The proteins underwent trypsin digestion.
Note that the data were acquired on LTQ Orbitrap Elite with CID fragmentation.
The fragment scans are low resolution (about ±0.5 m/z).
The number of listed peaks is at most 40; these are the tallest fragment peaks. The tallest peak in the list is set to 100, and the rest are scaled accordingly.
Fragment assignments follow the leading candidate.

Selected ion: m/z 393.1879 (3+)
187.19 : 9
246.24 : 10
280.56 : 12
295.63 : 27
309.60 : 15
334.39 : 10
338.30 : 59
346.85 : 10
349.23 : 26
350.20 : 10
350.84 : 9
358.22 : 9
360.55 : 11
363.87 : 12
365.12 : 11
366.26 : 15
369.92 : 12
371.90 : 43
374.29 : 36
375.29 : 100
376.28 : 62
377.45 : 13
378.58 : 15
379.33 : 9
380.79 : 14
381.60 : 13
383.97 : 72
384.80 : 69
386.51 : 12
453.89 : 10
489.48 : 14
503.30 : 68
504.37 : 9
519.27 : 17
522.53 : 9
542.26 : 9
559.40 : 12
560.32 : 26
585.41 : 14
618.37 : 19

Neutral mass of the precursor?
M = (m/z − 1.00728) × 3 = 1176.542 Da.

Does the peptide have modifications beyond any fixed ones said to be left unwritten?
Yes, it carries oxidation on M4.

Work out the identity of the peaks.
246.24: y2+, 309.60: b5++, 338.30: b6++, 374.29: y3+, 503.30: y4+, 504.37: y4+ 13C, 519.27: b4+, 560.32: y5+, 618.37: b5+

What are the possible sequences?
{"IEEM[Oxidation]VGEQAR": 0.99}

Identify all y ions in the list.
y2, y3, y4 and y5.

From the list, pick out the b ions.
b4, b5 and b6.

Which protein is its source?
Enolase (eno, Q181T5), residues 409 to 418.

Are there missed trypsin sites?
None present.